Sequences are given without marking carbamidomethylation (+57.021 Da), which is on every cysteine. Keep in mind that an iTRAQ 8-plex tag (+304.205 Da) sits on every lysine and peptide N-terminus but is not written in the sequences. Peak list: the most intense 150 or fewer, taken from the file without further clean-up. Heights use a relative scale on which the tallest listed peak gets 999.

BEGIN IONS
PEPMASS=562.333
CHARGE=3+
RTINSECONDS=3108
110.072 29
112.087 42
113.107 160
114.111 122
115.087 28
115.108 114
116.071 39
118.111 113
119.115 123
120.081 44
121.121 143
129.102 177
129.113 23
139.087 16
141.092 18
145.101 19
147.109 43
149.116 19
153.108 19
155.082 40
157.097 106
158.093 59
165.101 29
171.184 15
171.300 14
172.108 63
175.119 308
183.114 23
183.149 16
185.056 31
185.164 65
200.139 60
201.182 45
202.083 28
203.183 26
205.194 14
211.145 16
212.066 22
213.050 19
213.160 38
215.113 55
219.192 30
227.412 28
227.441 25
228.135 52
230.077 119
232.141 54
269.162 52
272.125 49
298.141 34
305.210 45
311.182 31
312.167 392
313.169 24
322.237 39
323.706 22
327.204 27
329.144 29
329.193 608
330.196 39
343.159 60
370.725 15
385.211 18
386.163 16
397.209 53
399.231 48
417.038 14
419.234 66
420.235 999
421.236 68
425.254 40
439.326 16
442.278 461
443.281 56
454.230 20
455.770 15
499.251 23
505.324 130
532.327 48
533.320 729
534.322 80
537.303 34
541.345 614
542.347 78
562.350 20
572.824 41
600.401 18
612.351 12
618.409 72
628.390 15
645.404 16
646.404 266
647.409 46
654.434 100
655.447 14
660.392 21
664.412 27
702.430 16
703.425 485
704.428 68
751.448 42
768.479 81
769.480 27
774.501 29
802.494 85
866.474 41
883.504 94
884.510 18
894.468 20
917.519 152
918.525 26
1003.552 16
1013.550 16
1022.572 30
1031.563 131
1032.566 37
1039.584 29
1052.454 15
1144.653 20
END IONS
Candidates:
1) DLIGVDNLVIPGR (confidence 99%)
Theoretical neutral mass: 1683.9826 Da
Share of listed intensity explained: 85%
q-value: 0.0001
Measured neutral mass: 1683.977 Da
Residues the ladder does not order: none
Assigned peaks: 112.087 -> imm(R-NH3), 113.107 -> reporter, 114.111 -> reporter, 115.108 -> reporter, 118.111 -> reporter, 119.115 -> reporter, 121.121 -> reporter, 129.102 -> internal GV-CO, 129.113 -> imm(R), 155.082 -> internal PG, 157.097 -> internal GV, 158.093 -> y1-NH3, 165.101 -> y3++, 175.119 -> y1, 183.149 -> internal IP-CO, 185.164 -> internal LV-CO, 200.139 -> internal NL-CO, 202.083 -> internal DN-CO, 211.145 -> internal IP, 213.160 -> internal LV, 215.113 -> y2-NH3, 228.135 -> internal NL, 230.077 -> internal DN, 232.141 -> y2, 272.125 -> internal GVD, 311.182 -> y3-H2O, 312.167 -> y3-NH3, 313.169 -> y3-NH3 iso1, 327.204 -> internal NLV, 329.144 -> internal VDN, 329.193 -> y3, 330.196 -> y3 iso1, 343.159 -> internal DNL, 420.235 -> b1, 421.236 -> b1 iso1, 425.254 -> y4-NH3, 442.278 -> y4, 443.281 -> y4 iso1, 505.324 -> a2, 533.320 -> b2, 534.322 -> b2 iso1, 541.345 -> y5, 542.347 -> y5 iso1, 618.409 -> a3, 628.390 -> b3-H2O, 646.404 -> b3, 647.409 -> b3 iso1, 654.434 -> y6, 703.425 -> b4, 704.428 -> b4 iso1, 751.448 -> y7-NH3, 768.479 -> y7, 769.480 -> y7 iso1, 774.501 -> a5, 802.494 -> b5, 866.474 -> y8-NH3, 883.504 -> y8, 884.510 -> y8 iso1, 917.519 -> b6, 918.525 -> b6 iso1, 1013.550 -> b7-H2O, 1022.572 -> y10-NH3, 1031.563 -> b7, 1032.566 -> b7 iso1, 1039.584 -> y10, 1144.653 -> b8

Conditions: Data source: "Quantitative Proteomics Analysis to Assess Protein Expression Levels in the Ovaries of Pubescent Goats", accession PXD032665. The sample under study is from Capra hircus. Experimental condition: strain: Anhui white goat; material: ovary; itraq mix: prepubertal and pubertal ovaries. Protease for the digest: trypsin. Mass spectrometer: Q Exactive HF.